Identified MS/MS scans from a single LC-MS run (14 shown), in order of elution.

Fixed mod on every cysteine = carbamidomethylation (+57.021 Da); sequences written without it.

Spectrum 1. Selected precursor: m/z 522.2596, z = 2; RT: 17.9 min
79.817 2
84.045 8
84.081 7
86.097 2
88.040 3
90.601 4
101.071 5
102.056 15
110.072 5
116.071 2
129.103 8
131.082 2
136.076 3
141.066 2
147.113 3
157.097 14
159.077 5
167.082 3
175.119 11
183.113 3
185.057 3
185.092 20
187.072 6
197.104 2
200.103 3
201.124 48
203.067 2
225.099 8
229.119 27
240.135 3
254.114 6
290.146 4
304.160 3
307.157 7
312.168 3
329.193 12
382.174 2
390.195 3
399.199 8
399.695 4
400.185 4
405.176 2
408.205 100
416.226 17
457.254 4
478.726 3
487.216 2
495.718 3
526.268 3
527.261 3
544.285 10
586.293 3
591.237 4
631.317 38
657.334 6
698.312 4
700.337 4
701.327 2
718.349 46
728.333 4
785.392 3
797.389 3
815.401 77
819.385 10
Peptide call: VEPSSQSPGR
Match confidence: confident, 99%
Modifications: none
Chemical formula: C42H70N14O17
Calculated mass: 1042.5043 Da
Precursor error: +0.3 ppm
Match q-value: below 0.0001
Labelled peaks: 84.05 [imm(E-H2O)]; 101.07 [imm(Q)]; 102.06 [imm(E)]; 157.10 [internal PS-CO]; 167.08 [internal PS-H2O]; 175.12 [y1]; 185.09 [internal PS]; 201.12 [a2]; 229.12 [b2]; 307.16 [y6-H2O^2]; 312.17 [y3-NH3]; 329.19 [y3]; 399.20 [y4-NH3]; 399.70 [y8-NH3^2]; 400.19 [internal PSSQ]; 408.21 [y8^2]; 416.23 [y4]; 487.22 [internal PSSQS]; 526.27 [y5-H2O]; 527.26 [y5-NH3]; 544.29 [y5]; 631.32 [y6]; 700.34 [y7-H2O]; 701.33 [y7-NH3]; 718.35 [y7]; 797.39 [y8-H2O]; 815.40 [y8]

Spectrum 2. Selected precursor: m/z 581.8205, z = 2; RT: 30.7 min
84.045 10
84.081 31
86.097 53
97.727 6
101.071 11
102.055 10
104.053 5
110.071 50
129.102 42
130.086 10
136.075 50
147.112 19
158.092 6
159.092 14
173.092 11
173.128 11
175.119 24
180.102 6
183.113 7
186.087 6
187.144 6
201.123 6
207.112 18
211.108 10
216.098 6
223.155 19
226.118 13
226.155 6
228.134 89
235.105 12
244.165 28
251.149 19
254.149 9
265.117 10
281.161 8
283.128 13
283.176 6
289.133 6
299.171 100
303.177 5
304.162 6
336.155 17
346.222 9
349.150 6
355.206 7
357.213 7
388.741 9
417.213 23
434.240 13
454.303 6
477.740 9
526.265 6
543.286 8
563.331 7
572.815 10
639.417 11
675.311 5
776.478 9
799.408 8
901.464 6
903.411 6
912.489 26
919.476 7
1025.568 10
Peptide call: HLLQQPAAER
Match confidence: fairly confident, 95%
Modifications: none
Chemical formula: C50H83N17O15
Calculated mass: 1161.6255 Da
Precursor error: +0.9 ppm
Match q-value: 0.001
Labelled peaks: 84.05 [imm(E-H2O)]; 86.10 [imm(L/I)]; 101.07 [imm(Q)]; 102.06 [imm(E)]; 110.07 [imm(H)]; 158.09 [y1-NH3]; 175.12 [y1]; 223.16 [a2]; 251.15 [b2]; 304.16 [y2]; 346.22 [b3-H2O]; 526.27 [y5-NH3]; 543.29 [y5]; 572.82 [precursor-H2O^2]; 799.41 [y7]; 912.49 [y8]; 1025.57 [y9]
Probably mixed in: EAWHGKPLPK (2+, m/z 581.82): 147.11 [y1]; 244.17 [y2]; 454.30 [y4]; 639.42 [y6]; 776.48 [y7]; 919.48 [b8]

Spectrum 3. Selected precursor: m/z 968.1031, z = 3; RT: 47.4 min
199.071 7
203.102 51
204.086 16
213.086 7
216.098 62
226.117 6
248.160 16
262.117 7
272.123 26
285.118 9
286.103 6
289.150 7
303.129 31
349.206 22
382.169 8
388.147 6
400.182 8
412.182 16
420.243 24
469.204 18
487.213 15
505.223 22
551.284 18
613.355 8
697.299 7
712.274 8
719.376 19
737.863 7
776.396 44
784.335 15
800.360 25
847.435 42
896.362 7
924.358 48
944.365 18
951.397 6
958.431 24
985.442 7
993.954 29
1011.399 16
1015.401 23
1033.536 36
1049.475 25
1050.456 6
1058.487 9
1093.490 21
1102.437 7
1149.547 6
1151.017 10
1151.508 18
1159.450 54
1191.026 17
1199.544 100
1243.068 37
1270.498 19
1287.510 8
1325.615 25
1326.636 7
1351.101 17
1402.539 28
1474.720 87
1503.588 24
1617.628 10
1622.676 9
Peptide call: TTSQSPDAQASCGHPQTDSVAGPAMATTK
Match confidence: confident, 99%
Modifications: only the fixed ones
Chemical formula: C116H188N36O47S2
Calculated mass: 2901.2869 Da
Precursor error: +0.2 ppm
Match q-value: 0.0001
Labelled peaks: 203.10 [b2]; 213.09 [internal PD]; 216.10 [internal SQ]; 226.12 [internal PQ]; 248.16 [y2]; 272.12 [b3-H2O]; 285.12 [internal SQS-H2O]; 303.13 [internal SQS]; 349.21 [y3]; 400.18 [b4-H2O]; 412.18 [internal PDAQ]; 420.24 [y4]; 487.21 [b5-H2O]; 505.22 [b5]; 551.28 [y5]; 719.38 [y7]; 737.86 [y15^2]; 776.40 [y8]; 847.44 [y9]; 958.43 [y19^2]; 985.44 [y20-NH3^2]; 993.95 [y20^2]; 1033.54 [y11]; 1049.48 [y21-NH3^2]; 1093.49 [y22^2]; 1151.02 [y23^2]; 1191.03 [y24-NH3^2]; 1199.54 [y24^2]; 1243.07 [y25^2]; 1474.72 [y15]
Probably mixed in: TAFNTDQGSACSYEEEK (2+, m/z 968.90): 697.30 [y5]; 784.34 [y6]; 944.37 [y7]; 1015.40 [y8]; 1102.44 [y9]; 1159.45 [y10]; 1287.51 [y11]; 1402.54 [y12]; 1503.59 [y13]; 1617.63 [y14]

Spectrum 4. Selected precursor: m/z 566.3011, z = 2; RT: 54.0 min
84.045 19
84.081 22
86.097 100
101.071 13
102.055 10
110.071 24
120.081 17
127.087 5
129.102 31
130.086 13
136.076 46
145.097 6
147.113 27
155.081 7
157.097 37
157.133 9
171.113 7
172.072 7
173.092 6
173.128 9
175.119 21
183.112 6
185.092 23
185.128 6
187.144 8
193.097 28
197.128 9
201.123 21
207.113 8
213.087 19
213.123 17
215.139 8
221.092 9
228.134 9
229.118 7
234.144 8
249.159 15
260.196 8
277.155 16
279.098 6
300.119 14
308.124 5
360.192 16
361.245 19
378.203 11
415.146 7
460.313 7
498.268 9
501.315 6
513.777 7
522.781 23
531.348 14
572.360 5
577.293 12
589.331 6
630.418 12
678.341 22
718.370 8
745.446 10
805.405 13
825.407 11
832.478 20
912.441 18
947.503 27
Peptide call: SPDSDVAVTLK
Match confidence: confident, 99%
Modifications: none
Chemical formula: C48H82N12O19
Calculated mass: 1130.5819 Da
Precursor error: +5.1 ppm
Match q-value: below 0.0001
Labelled peaks: 84.08 [imm(K-NH3)]; 86.10 [imm(L/I)]; 129.10 [y1-H2O]; 130.09 [y1-NH3]; 147.11 [y1]; 157.10 [a2]; 185.09 [b2]; 260.20 [y2]; 300.12 [b3]; 361.25 [y3]; 415.15 [internal PDSD]; 460.31 [y4]; 513.78 [y10-H2O^2]; 522.78 [y10^2]; 531.35 [y5]; 630.42 [y6]; 745.45 [y7]; 832.48 [y8]; 947.50 [y9]
Probably mixed in: GYSFTTTAER (2+, m/z 566.77): 175.12 [y1]; 221.09 [b2]; 308.12 [b3]; 577.29 [y5]; 678.34 [y6]; 825.41 [y7]; 912.44 [y8]

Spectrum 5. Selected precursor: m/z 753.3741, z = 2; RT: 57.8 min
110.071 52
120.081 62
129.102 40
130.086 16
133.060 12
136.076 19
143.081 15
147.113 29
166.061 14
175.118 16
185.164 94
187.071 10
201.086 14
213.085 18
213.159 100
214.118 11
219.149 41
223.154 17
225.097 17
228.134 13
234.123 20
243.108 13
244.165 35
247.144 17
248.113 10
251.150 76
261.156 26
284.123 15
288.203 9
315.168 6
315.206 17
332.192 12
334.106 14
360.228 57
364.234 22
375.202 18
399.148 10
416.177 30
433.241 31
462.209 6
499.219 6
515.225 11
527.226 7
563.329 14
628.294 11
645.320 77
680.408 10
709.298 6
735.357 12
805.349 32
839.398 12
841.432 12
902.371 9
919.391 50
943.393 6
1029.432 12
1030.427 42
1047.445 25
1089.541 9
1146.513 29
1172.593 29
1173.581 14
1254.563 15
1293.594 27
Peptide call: VIFVQNCPDTANK
Match confidence: confident, 99%
Modifications: only the fixed ones
Chemical formula: C65H104N18O21S
Calculated mass: 1504.7344 Da
Precursor error: -0.5 ppm
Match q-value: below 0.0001
Labelled peaks: 120.08 [imm(F)]; 129.10 [y1-H2O]; 130.09 [y1-NH3]; 147.11 [y1]; 185.16 [a2]; 213.09 [internal PD]; 213.16 [b2]; 219.15 [internal FV-CO]; 228.13 [internal VQ]; 243.11 [internal QN]; 247.14 [internal FV]; 261.16 [y2]; 315.17 [y3-NH3]; 332.19 [y3]; 360.23 [b3]; 375.20 [internal FVQ]; 433.24 [y4]; 515.23 [y9-H2O^2]; 628.29 [y6-NH3]; 645.32 [y6]; 805.35 [y7]; 902.37 [y8-NH3]; 919.39 [y8]; 1029.43 [y9-H2O]; 1030.43 [y9-NH3]; 1047.45 [y9]; 1146.51 [y10]; 1293.59 [y11]

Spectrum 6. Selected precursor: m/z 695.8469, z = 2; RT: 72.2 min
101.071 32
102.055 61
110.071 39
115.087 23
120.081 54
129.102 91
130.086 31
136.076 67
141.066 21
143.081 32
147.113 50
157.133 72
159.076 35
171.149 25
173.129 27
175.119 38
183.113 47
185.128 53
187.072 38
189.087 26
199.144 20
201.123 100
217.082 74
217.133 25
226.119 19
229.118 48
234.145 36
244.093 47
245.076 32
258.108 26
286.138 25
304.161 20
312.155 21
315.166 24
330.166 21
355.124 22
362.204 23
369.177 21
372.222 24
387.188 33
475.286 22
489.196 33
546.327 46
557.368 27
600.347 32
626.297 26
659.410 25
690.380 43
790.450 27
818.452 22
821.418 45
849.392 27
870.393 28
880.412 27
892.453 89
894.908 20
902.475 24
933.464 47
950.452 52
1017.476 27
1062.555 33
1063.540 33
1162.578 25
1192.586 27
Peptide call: AADSLDTCPILSK
Match confidence: fairly confident, 90%
Modifications: only the fixed ones
Chemical formula: C58H99N15O22S
Calculated mass: 1389.6810 Da
Precursor error: -1.2 ppm
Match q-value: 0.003
Labelled peaks: 115.09 [a2]; 129.10 [y1-H2O]; 130.09 [y1-NH3]; 143.08 [b2]; 147.11 [y1]; 234.15 [y2]; 258.11 [b3]; 557.37 [y5]; 933.46 [y8]
Probably mixed in: EVDEQMLAIQSK (2+, m/z 695.85): 229.12 [b2]; 362.20 [y3]; 475.29 [y4]; 546.33 [y5]; 659.41 [y6]; 790.45 [y7]; 1162.58 [y10]

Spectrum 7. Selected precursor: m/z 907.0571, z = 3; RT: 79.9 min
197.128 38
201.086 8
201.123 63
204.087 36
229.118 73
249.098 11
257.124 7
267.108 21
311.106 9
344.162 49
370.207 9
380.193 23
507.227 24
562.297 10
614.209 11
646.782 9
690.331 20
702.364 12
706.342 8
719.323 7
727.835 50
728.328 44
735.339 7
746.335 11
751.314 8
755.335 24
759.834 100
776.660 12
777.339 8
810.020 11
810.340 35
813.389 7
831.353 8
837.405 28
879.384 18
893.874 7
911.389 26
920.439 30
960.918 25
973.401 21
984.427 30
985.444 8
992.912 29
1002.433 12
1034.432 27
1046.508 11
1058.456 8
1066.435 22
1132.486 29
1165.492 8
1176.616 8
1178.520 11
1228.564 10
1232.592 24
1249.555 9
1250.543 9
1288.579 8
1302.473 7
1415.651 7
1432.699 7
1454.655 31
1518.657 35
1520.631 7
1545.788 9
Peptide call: VEYPVM[Oxidation]YSTDPENGHM[Oxidation]FNCIQR
Match confidence: confident, 99%
Modifications: oxidation on M6 and oxidation on M16
Chemical formula: C116H171N31O39S3
Calculated mass: 2718.1513 Da
Precursor error: -0.7 ppm
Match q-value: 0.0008
Labelled peaks: 201.12 [a2]; 229.12 [b2]; 344.16 [internal PVM[Oxidation]]; 507.23 [internal YPVM[Oxidation]]; 646.78 [y10^2]; 690.33 [y5]; 727.84 [y12-CH4SO^2]; 735.34 [b6]; 751.31 [y12-NH3^2]; 759.83 [y12^2]; 837.41 [y6]; 879.38 [y15-CH4SO^2]; 911.39 [y15^2]; 920.44 [y7-CH4SO]; 960.92 [y16-CH4SO^2]; 984.43 [y7]; 985.44 [b8]; 992.91 [y16^2]; 1034.43 [y17-CH4SO^2]; 1066.44 [y17^2]; 1178.52 [y9]; 1228.56 [y10-CH4SO]; 1454.66 [y12-CH4SO]; 1518.66 [y12]

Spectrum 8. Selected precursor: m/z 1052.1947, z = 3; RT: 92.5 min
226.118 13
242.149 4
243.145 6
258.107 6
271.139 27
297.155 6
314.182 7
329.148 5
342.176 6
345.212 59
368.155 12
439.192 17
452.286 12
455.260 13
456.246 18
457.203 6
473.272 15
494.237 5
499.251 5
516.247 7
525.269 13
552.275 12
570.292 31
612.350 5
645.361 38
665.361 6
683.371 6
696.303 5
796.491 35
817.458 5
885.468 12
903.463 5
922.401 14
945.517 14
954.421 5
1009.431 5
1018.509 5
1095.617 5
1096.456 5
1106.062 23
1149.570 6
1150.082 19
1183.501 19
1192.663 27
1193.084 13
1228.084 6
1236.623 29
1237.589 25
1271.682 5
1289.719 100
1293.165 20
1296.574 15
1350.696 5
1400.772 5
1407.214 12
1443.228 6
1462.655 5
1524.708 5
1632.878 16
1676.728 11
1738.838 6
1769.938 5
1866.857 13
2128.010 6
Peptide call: GAAAADLLSSSPESQHGGTQPPGGGQPLLQPTK
Match confidence: confident, 99%
Modifications: none
Chemical formula: C134H216N40O48
Calculated mass: 3153.5691 Da
Precursor error: -2.2 ppm
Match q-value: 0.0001
Labelled peaks: 226.12 [internal QP]; 242.15 [internal LQ]; 243.15 [a4]; 258.11 [internal AAD]; 271.14 [b4]; 314.18 [a5]; 329.15 [internal AAAD]; 342.18 [b5]; 345.21 [y3]; 439.19 [b6-H2O]; 452.29 [internal QPLL]; 455.26 [y4-H2O]; 456.25 [y4-NH3]; 457.20 [b6]; 473.27 [y4]; 494.24 [internal PPGGGQ]; 552.28 [b7-H2O]; 570.29 [b7]; 645.36 [y13^2]; 665.36 [b8-H2O]; 683.37 [b8]; 796.49 [y7]; 885.47 [y18^2]; 1095.62 [y11]; 1106.06 [y22^2]; 1149.57 [y23^2]; 1192.66 [y12]; 1193.08 [y24^2]; 1228.08 [y25-NH3^2]; 1236.62 [y25^2]; 1289.72 [y13]; 1293.17 [y26^2]; 1400.77 [y14-NH3]; 1407.21 [y28^2]; 1632.88 [y17]; 1769.94 [y18]

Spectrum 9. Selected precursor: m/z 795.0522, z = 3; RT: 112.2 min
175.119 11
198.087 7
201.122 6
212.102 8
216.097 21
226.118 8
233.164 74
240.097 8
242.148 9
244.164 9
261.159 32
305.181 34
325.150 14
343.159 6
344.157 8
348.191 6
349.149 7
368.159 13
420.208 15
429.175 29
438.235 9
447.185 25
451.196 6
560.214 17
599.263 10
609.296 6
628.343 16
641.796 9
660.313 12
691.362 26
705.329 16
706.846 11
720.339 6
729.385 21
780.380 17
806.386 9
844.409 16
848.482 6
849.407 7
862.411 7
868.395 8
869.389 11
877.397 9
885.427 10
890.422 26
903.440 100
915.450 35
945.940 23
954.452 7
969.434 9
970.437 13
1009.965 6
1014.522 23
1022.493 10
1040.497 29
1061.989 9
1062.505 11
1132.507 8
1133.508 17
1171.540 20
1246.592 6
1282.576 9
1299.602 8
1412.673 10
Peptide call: LFSQQGYFLQMHPDGTIDGTK
Match confidence: confident, 99%
Modifications: none
Chemical formula: C107H159N27O33S
Calculated mass: 2382.1314 Da
Precursor error: +1.4 ppm
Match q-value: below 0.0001
Labelled peaks: 198.09 [internal SQ-H2O]; 216.10 [internal SQ]; 233.16 [a2]; 242.15 [internal LQ]; 261.16 [b2]; 305.18 [y3]; 344.16 [internal SQQ]; 348.19 [b3]; 349.15 [internal QGY]; 368.16 [internal GYF]; 420.21 [y4]; 599.26 [internal PDGTID]; 641.80 [y12-NH3^2]; 691.36 [y7]; 706.85 [y13^2]; 780.38 [y14^2]; 806.39 [y8]; 885.43 [y9-H2O]; 890.42 [y16^2]; 903.44 [y9]; 945.94 [y17-NH3^2]; 954.45 [y17^2]; 1009.97 [y18-NH3^2]; 1022.49 [y10-H2O]; 1040.50 [y10]; 1061.99 [y19^2]; 1171.54 [y11]; 1282.58 [y12-NH3]; 1299.60 [y12]; 1412.67 [y13]

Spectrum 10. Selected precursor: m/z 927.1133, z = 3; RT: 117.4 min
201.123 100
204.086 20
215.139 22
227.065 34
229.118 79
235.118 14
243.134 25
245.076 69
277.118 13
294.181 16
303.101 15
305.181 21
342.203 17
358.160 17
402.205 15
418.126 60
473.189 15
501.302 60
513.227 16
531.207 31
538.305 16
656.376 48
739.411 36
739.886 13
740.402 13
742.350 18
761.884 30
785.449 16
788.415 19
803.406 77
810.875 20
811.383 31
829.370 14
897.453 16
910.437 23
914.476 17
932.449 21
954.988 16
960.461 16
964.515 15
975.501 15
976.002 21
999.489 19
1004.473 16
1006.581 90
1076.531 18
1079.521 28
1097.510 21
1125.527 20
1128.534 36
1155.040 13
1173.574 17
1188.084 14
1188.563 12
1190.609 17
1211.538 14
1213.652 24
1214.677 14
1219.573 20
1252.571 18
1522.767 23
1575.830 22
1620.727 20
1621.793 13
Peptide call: DIIEDEDGVAM[Oxidation]PHQWLEGNLPVSAK
Match confidence: confident, 99%
Modifications: oxidation on M11
Chemical formula: C121H187N31O42S
Calculated mass: 2778.3171 Da
Precursor error: +0.4 ppm
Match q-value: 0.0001
Labelled peaks: 201.12 [a2]; 229.12 [b2]; 305.18 [y3]; 342.20 [b3]; 358.16 [internal IED]; 501.30 [y5]; 739.89 [y13^2]; 785.45 [y8]; 788.42 [y14^2]; 897.45 [y16^2]; 914.48 [y9]; 975.50 [y18^2]; 976.00 [y18^2+i]; 1155.04 [y21^2]; 1188.56 [b21^2]; 1213.65 [y11]; 1219.57 [y22^2]; 1575.83 [y14]

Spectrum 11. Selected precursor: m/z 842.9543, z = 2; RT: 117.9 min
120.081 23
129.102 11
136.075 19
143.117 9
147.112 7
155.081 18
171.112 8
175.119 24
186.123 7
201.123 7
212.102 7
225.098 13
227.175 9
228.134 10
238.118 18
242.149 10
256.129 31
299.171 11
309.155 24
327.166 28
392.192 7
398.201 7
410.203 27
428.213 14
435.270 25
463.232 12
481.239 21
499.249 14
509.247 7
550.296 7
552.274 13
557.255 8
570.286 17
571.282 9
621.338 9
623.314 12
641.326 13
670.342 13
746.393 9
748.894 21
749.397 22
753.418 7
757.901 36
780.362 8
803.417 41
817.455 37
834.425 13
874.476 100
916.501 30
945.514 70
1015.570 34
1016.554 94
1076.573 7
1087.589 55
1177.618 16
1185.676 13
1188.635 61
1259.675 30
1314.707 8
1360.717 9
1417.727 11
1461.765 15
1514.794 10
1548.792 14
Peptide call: VAPGTATAAAGPVADLFR
Match confidence: confident, 99%
Modifications: none
Chemical formula: C75H121N21O23
Calculated mass: 1683.8944 Da
Precursor error: -0.2 ppm
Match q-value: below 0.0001
Labelled peaks: 120.08 [imm(F)]; 143.12 [a2]; 155.08 [internal PG]; 171.11 [b2]; 175.12 [y1]; 238.12 [internal PGT-H2O]; 256.13 [internal PGT]; 327.17 [internal APGT]; 428.21 [internal PGTAT]; 435.27 [y3]; 499.25 [internal PGTATA]; 550.30 [y4]; 621.34 [y5]; 748.89 [y16-H2O^2]; 749.40 [y16-H2O^2+i]; 757.90 [y16^2]; 817.46 [y7]; 874.48 [y8]; 945.51 [y9]; 1016.55 [y10]; 1087.59 [y11]; 1188.64 [y12]; 1259.68 [y13]; 1360.72 [y14]; 1514.79 [y16]

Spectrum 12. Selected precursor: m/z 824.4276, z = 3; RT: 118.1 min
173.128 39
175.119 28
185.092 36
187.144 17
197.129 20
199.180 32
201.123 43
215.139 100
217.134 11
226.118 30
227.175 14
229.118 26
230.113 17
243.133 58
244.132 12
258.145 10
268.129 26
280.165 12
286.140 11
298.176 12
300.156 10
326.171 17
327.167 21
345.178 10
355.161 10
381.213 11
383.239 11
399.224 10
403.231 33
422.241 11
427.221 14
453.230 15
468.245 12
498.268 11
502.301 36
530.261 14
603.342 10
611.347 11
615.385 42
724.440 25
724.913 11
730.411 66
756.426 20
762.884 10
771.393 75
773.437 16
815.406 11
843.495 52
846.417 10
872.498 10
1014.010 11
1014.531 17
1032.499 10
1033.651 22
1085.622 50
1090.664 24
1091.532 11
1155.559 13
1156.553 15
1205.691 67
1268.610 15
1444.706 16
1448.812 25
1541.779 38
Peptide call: LETTPSITSPPENTMVTHLFQK
Match confidence: fairly confident, 90%
Modifications: none
Chemical formula: C109H175N27O36S
Calculated mass: 2470.2414 Da
Precursor error: +7.9 ppm
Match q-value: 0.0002
Labelled peaks: 215.14 [a2]; 243.13 [b2]; 258.15 [y2-NH3]; 268.13 [internal TPS-H2O]; 280.17 [internal PSI-H2O]; 286.14 [internal TPS]; 298.18 [internal PSI]; 300.16 [internal TTP]; 326.17 [b3-H2O]; 399.22 [internal TPSI]; 422.24 [y3]; 427.22 [b4-H2O]; 762.88 [y13-NH3^2]; 771.39 [y13^2]; 773.44 [y6]; 872.50 [y7]; 1014.01 [y18^2]; 1444.71 [y12]; 1541.78 [y13]

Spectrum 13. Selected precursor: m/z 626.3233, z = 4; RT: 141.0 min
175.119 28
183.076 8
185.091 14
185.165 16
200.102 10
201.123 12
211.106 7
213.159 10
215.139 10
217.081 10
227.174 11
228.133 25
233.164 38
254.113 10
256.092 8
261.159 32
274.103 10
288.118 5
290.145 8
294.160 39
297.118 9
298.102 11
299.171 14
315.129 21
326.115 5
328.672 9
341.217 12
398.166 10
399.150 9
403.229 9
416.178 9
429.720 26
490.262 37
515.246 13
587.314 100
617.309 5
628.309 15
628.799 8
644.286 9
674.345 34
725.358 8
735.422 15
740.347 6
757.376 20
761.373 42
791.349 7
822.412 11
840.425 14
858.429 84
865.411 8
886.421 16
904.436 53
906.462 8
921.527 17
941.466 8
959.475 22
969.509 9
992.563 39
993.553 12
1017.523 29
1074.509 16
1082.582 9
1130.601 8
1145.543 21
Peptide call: IGQESLEFILVQADTPSSPSIDR
Match confidence: confident, 99%
Modifications: none
Chemical formula: C109H176N28O39
Calculated mass: 2501.2649 Da
Precursor error: -0.3 ppm
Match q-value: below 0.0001
Labelled peaks: 175.12 [y1]; 185.09 [internal PS]; 185.17 [internal LV-CO]; 200.10 [internal QA]; 201.12 [internal SL]; 213.16 [internal LV]; 217.08 [internal ES]; 227.17 [internal IL]; 228.13 [internal VQ]; 233.16 [internal FI-CO]; 261.16 [internal FI]; 288.12 [internal ADT]; 290.15 [y2]; 294.16 [y5^2]; 297.12 [internal GQE-H2O]; 299.17 [b3]; 315.13 [internal GQE]; 328.67 [y6-H2O^2]; 341.22 [internal LVQ]; 403.23 [y3]; 416.18 [internal QADT]; 429.72 [y8^2]; 490.26 [y4]; 515.25 [b5]; 587.31 [y5]; 674.35 [y6]; 740.35 [b7-NH3]; 757.38 [b7]; 761.37 [y7]; 840.43 [y8-H2O]; 858.43 [y8]; 886.42 [b8-H2O]; 904.44 [b8]; 941.47 [y9-H2O]; 959.48 [y9]; 1017.52 [b9]; 1074.51 [y10]; 1130.60 [b10]; 1145.54 [y11]

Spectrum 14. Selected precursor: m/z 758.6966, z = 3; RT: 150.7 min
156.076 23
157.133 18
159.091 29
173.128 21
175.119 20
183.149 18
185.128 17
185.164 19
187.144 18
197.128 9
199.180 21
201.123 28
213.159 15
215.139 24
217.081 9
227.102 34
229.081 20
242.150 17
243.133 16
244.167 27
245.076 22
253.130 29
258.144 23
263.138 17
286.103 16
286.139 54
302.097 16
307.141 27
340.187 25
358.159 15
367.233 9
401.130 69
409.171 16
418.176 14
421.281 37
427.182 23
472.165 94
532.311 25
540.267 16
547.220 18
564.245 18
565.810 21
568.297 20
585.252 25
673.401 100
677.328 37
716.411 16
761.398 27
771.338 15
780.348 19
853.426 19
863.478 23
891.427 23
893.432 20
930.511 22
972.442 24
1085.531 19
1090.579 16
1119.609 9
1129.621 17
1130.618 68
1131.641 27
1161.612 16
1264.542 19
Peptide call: EDLSLPELLDEEDVLQECK
Match confidence: fairly confident, 90%
Modifications: only the fixed ones
Chemical formula: C96H156N22O39S
Calculated mass: 2273.0621 Da
Precursor error: +2.6 ppm
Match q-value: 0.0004
Labelled peaks: 217.08 [a2]; 245.08 [b2]; 307.14 [y2]; 358.16 [b3]; 418.18 [y3-H2O]; 427.18 [b4-H2O]; 540.27 [b5-H2O]; 547.22 [y4-NH3]; 564.25 [y4]; 677.33 [y5]; 891.43 [y7]; 1264.54 [y10]

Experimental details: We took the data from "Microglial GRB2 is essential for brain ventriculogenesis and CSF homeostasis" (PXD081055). The sample was obtained from Mus musculus. Whole brain lysed in RIPA, reduced, alkylated, chloroform/methanol precipitated, LysC/trypsin digested, C18 desalted; nanoLC (nanoACQUITY C18, 180 min gradient) on Q Exactive Plus, data-dependent top-20 HCD, label-free quantification. Recorded for this sample: material: whole brain; genotype: wild type (Grb2 fl/fl control). Digestion: trypsin. Run on Q Exactive Plus, fragmented with HCD.